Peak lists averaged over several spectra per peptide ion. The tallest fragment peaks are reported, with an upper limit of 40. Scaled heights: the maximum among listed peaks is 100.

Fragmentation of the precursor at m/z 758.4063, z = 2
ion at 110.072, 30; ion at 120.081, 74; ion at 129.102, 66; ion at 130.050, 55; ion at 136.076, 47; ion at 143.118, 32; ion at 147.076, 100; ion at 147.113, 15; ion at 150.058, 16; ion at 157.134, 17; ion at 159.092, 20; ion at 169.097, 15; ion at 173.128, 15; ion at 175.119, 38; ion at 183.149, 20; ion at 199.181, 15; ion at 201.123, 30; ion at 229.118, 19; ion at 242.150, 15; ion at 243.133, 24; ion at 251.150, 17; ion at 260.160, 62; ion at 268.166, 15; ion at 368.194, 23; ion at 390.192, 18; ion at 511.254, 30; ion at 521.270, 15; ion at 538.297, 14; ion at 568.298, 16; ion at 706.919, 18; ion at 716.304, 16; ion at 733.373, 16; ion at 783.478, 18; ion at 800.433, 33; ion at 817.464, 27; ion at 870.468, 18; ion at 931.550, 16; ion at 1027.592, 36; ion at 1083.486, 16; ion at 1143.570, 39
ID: LPAVVDGFASEGIIQ
Certainty: probable
Close rivals: n/a
Mods: none; Molecular formula: C69H110N16O22; Calculated monoisotopic mass: 1514.7981 Da; Bonds covered: 4 of 14; Protein: Adenylate cyclase (cyaA, P00936); Residues: 729-743; Organism: Escherichia coli
Annotation:
147.076	y1
120.081	immonium F
260.160	y2
130.050	y1-NH3
1143.570	b12
243.133	y2-NH3
183.149	a2
870.468	b9
242.150	y2-H2O
268.166	int(PAV)

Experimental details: Species of origin: Escherichia coli. Peptides were fragmented with HCD.